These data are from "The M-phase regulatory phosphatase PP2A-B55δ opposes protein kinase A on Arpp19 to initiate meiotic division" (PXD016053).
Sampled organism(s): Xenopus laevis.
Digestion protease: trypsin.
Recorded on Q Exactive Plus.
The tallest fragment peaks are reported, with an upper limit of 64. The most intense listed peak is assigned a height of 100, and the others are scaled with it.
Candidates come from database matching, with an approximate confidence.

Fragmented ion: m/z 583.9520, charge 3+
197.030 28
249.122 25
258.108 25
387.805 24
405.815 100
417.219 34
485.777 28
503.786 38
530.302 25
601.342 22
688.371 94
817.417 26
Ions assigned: y6 (688.371), y3 (417.219), y7 (817.417), a2 (249.122), y4 (530.302), internal-EQ (258.108), y5 (601.342)
Peptide matches:
1) FEQELSAQESALNQR | probable
Chemical formula: C73H116N22O28
Intensity explained: 54%
Taxon: Xenopus laevis